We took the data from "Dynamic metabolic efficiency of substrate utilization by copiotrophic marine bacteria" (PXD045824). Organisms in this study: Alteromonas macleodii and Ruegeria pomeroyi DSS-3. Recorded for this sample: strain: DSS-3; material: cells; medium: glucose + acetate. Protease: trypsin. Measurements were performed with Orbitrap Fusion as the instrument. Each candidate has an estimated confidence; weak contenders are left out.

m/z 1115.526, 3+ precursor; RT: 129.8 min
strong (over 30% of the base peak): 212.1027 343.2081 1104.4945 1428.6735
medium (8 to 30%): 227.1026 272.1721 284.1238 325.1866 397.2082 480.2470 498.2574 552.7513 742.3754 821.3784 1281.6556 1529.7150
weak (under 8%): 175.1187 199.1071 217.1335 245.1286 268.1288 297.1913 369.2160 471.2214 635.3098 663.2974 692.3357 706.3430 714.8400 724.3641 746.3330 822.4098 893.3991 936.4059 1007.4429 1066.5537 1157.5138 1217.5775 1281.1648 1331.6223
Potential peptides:
#1 YTPSTTFETFPFPEGLTPNIPADEYADAPR (confidence 90%)
Mods: none
Elemental formula: C154H218N34O50
Protein: site-specific DNA-methyltransferase (adenine-specific) (SPO1926, Q5LS45)
Residues whose order the peaks leave open: Y1-L16, Y25-D27
Identified fragments: y1 175.12, internal-TP 199.11, internal-PN 212.10, internal-FP-CO 217.13, internal-PE 227.10, internal-FP 245.13, y2 272.17, internal-PEG 284.12, internal-PNI 325.19, y3 343.21, internal-GLTP 369.22, internal-PEGL 397.21, internal-PFPE 471.22, internal-PEGLT 498.26, y10^2 552.75, internal-PSTTFE 663.30, y6 692.34, y13^2 714.84, y7 821.38, y8 936.41, y9 1007.44, y10 1104.49, b10-H2O 1157.51, y11 1217.58, y12 1331.62, y13 1428.67, y14 1529.72